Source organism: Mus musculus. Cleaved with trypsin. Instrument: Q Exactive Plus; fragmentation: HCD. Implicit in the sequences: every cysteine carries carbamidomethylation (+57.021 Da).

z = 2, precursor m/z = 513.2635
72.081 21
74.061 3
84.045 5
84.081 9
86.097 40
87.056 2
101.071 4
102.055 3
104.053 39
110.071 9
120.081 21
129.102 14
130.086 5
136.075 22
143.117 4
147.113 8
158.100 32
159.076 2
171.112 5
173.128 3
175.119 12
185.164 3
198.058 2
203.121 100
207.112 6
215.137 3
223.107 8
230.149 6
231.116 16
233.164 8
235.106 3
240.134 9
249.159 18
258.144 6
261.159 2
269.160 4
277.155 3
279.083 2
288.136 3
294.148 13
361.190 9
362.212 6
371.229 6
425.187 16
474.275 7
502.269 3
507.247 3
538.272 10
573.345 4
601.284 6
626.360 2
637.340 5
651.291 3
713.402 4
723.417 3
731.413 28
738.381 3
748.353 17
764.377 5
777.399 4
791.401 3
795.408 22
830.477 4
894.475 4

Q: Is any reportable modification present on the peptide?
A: Yes. To report: oxidation on M8.

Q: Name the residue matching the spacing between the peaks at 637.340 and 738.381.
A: Gap: 101.041 | Match: threonine (T) | Residue mass: 101.048

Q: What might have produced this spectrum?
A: MVGTVIMM[Oxidation]K
Reliability: 98%
Could also be: n/a

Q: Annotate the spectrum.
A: [(147.113, "y1"), (294.148, "y2"), (425.187, "y3"), (538.272, "y4"), (637.340, "y5"), (738.381, "y6"), (795.408, "y7"), (894.475, "y8"), (231.116, "b2"), (288.136, "b3"), (129.102, "y1-H2O"), (130.086, "y1-NH3"), (230.149, "y2-CH4SO"), (361.190, "y3-CH4SO"), (474.275, "y4-CH4SO"), (573.345, "y5-CH4SO"), (731.413, "y7-CH4SO"), (777.399, "y7-H2O"), (830.477, "y8-CH4SO"), (203.121, "a2"), (159.076, "internal GT"), (240.134, "internal VGT-H2O"), (258.144, "internal VGT"), (279.083, "internal MM[Oxidation]"), (371.229, "internal GTVI"), (72.081, "immonium V"), (74.061, "immonium T"), (84.081, "immonium K-NH3"), (86.097, "immonium L/I"), (104.053, "immonium M")]

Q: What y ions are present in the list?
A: y1, y2, y3, y4, y5, y6, y7 and y8.